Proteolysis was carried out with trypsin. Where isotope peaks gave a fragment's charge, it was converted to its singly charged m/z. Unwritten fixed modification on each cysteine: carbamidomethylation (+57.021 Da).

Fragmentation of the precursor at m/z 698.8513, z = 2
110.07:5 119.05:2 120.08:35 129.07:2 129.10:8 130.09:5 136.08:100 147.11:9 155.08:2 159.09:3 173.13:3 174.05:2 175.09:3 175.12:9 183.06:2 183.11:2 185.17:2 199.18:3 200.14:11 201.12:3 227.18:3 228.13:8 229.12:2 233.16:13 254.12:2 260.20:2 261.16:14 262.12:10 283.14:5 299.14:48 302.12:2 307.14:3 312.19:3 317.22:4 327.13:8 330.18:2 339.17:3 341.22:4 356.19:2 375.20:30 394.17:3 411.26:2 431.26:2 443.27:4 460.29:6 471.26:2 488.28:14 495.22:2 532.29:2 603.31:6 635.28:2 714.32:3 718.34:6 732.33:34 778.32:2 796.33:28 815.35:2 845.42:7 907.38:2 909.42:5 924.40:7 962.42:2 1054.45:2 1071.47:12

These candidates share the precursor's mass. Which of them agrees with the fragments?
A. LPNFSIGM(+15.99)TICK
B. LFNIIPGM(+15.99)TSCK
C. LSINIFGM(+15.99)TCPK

(B)

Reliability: 0.99
Annotation: 120.08 is immonium F; 129.10 is y1-H2O; 130.09 is y1-NH3; 147.11 is y1; 233.16 is a2; 261.16 is b2; 302.12 is internal-PGM(+15.99); 307.14 is y2; 341.22 is internal-NII; 375.20 is b3; 394.17 is y3; 460.29 is a4; 471.26 is b4-NH3; 488.28 is b4; 495.22 is y4; 635.28 is y6-CH4SO; 732.33 is y7-CH4SO; 778.32 is y7-H2O; 796.33 is y7; 845.42 is y8-CH4SO; 909.42 is y8